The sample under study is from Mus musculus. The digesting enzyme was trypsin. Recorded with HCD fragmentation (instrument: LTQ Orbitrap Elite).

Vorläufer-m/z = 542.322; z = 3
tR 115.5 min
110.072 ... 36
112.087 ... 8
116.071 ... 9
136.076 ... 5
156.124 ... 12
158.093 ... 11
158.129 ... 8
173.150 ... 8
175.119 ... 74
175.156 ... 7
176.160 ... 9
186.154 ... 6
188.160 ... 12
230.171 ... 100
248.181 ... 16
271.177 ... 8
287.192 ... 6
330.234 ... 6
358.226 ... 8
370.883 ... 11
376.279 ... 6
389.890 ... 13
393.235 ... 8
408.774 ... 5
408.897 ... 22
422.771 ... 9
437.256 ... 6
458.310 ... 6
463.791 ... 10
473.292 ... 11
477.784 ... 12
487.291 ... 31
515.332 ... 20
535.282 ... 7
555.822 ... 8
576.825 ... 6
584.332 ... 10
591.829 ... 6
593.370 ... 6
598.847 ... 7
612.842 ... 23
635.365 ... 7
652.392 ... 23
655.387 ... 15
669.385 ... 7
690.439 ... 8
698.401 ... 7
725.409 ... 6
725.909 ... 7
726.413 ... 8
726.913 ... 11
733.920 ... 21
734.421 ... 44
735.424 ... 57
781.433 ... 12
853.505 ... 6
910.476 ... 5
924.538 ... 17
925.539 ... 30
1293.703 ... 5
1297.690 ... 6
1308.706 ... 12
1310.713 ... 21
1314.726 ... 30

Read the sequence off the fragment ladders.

Taking the precursor at m/z 542.322 with its charge of 3+, we get a neutral mass of 1623.944 Da.

y ions in order from the C-terminus, measured from water plus a proton (19.018):
y1 175.119: +156.101 = R
y? 458.310: +283.191 = a stretch of undetermined residues
y? 515.332: +57.022 = G
y? 652.392: +137.060 = H
y? 781.433: +129.041 = E
y? 910.476: +129.043 = E
Beyond the last y ion, up to the whole peptide (MH+): 714.48 = possibly K(+229.16) + Q, after taking off the terminal +229.16

Stepping through the b ions from the N-terminus, beginning from a proton (1.007):
b1 287.192: +286.185 = G with the terminal +229.16
b2 358.226: +71.034 = A

Joining the ladders at b 358.226 and y 910.476: 357.26 = K(+229.16)

Together the steps give [TMT6plex]-GAK[TMT6plex]EEHG<gap 283.191>R, with each open stretch written as its mass.

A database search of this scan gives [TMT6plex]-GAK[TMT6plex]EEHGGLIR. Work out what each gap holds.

283.191 = GLI (calculated 283.190)
Total: 1623.946 Da calculated, 1623.944 Da from the precursor.

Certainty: near certain
Peaks accounted for:
- 175.119: y1 +R
- 458.310: y4 +GLI
- 515.332: y5 +G
- 652.392: y6 +H
- 781.433: y7 +E
- 910.476: y8 +E
- 287.192: b1 +[TMT6plex]-G
- 358.226: b2 +A
- 422.771: b4++ +K[TMT6plex]E
- 487.291: b5++ +E
- 555.822: b6++ +H
- 584.332: b7++ +G
- 612.842: b8++ +G
- 669.385: b9++ +L
- 158.093: y1-NH3
- 271.177: y2-NH3
- 635.365: y6-NH3
- 330.234: a2
- 110.072: imm. H
- 112.087: imm. R-NH3
- 230.171: whole tag